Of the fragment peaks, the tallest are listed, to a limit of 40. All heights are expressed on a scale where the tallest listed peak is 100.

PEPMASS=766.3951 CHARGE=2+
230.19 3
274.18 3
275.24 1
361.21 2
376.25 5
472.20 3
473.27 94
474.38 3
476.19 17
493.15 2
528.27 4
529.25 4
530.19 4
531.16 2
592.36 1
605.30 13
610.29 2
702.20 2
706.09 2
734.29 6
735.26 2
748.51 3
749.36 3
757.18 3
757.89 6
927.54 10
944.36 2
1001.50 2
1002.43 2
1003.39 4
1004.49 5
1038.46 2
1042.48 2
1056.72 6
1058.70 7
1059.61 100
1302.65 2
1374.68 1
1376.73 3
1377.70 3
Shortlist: {"[TMT6plex]-MDQ[Deamidated]PNQDPK[TMT6plex]": 0.99}
Mods: a TMT 6/10/11-plex tag on the N-terminus, deamidation on Q3 and a TMT 6/10/11-plex tag on K9
Calculated monoisotopic mass: 1530.7754 Da
Backbone bonds with an ion: 7 of 8
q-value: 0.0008
Precursor neutral mass: 1530.776 Da
Order not fixed by the main ion series: N5-Q6
Fragment assignments:
* 361.21 = b1
* 376.25 = y1
* 473.27 = y2
* 474.38 = y2 isotope
* 476.19 = b2
* 605.30 = b3
* 702.20 = b4
* 927.54 = y6
* 944.36 = b6
* 1042.48 = b7-NH3
* 1056.72 = y7
* 1059.61 = b7

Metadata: The analysed material came from Paratrimastix pyriformis. Conditions of this sample: material: cells; tmt channels: differential centrifugation subcellular fractions (LOPIT). Protease for the digest: trypsin. Mass spectrometer: Orbitrap Fusion. Fragmentation method: CID. The fragment scans are low resolution (about ±0.5 m/z).